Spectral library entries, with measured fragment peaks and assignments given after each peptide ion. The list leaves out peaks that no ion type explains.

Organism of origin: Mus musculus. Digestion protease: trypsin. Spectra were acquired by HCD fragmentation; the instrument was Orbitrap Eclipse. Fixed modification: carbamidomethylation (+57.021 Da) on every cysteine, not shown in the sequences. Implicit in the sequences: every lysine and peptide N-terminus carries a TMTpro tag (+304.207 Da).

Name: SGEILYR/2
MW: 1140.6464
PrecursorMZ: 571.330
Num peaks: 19
136.08 39 immonium Y
158.09 20 y1-NH3
175.12 100 y1
300.16 10 int GEI
305.21 22 tag ion
321.16 34 y2-NH3
338.18 17 y2
392.25 11 b1
434.24 15 y3-NH3
449.27 6 b2
451.27 16 y3
550.32 17 a3
562.32 6 prec-H2O++
564.35 55 y4
578.31 94 b3
663.40 20 a4
691.39 85 b4
750.41 12 y6
804.48 43 b5
Match confidence: 99%

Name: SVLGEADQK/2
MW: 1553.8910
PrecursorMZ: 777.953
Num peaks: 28
187.07 5 int GE
305.21 47 tag ion
364.25 15 a1
392.25 100 b1
451.32 50 y1
463.32 31 a2
473.30 18 b2-H2O
491.31 86 b2
561.37 13 y2-H2O
562.35 24 y2-NH3
576.40 16 a3
579.38 68 y2
604.40 55 b3
661.42 20 b4
694.40 24 y3
762.47 11 a5
765.44 35 y4
768.95 5 prec-H2O++
790.46 43 b5
861.50 23 b6
894.48 7 y5
933.49 5 y6-H2O
951.51 45 y6
976.53 62 b7
1064.59 30 y7
1076.59 5 a8
1104.59 13 b8
1163.66 11 y8
Match confidence: 99%

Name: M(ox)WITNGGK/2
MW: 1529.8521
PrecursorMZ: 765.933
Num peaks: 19
159.09 14 immonium W
305.21 87 tag ion
451.32 90 y1
452.25 44 b1
508.34 26 y2
565.36 53 y3
574.33 54 b2-CH4SO
610.33 13 a2
638.33 20 b2
679.41 51 y4
687.41 41 b3-CH4SO
733.94 100 prec-CH4SO++
751.42 19 b3
780.45 81 y5
788.46 19 b4-CH4SO
893.53 31 y6
902.50 20 b5-CH4SO
1016.55 11 b7-CH4SO
1079.61 24 y7
Match confidence: 99%

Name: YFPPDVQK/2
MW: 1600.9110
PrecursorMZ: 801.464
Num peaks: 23
120.08 10 immonium F
136.08 10 immonium Y
185.09 7 int PD-CO
213.09 9 int PD
305.21 59 tag ion
310.14 15 int PPD
312.16 6 int PDV
409.21 9 int PPDV
440.21 5 int PDVQ
440.28 51 a1
451.32 61 y1
468.28 100 b1
537.27 13 int PPDVQ
562.35 8 y2-NH3
579.38 20 y2
587.35 28 a2
615.35 51 b2
678.45 19 y3
793.47 8 y4
890.53 20 y5
924.48 11 b5
987.58 64 y6
1134.65 9 y7
Match confidence: 99%

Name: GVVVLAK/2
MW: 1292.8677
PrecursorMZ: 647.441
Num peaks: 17
305.21 34 tag ion
362.24 46 b1
433.31 31 a2
451.32 83 y1
461.30 85 b2
522.36 57 y2
532.38 12 a3
560.37 100 b3
631.45 11 a4
635.44 54 y3
659.44 100 b4
734.51 43 y4
744.53 5 a5
772.53 64 b5
833.58 22 y5
843.56 31 b6
932.65 5 y6
Match confidence: 99%

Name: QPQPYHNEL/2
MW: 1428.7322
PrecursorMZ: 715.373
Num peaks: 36
110.07 47 immonium H
198.12 2 int PQ-CO
216.10 5 int NE-CO
224.11 2 int HN-CO
226.08 3 int NE-H2O
226.12 21 int PQ
233.13 10 int PY-CO
244.09 5 int NE
252.11 16 int HN
261.12 2 int PY
273.13 3 int YH-CO
301.13 3 int YH
305.21 12 tag ion
363.14 7 int HNE-H2O
381.15 4 int HNE
398.18 9 int PYH
405.28 13 a1
433.27 100 b1
486.23 2 int PQPY
495.22 7 y4-NH3
512.22 3 int PYHN
512.25 11 y4
528.28 5 b6++
530.32 4 b2
585.30 5 b7++
623.29 3 int PQPYH
630.39 12 a3
641.27 4 int PYHNE
649.83 4 b8++
658.38 50 b3
755.33 4 y6-NH3
755.44 2 b4
772.36 10 y6
890.50 9 a5
918.50 19 b5
997.47 5 y8
Match confidence: 99%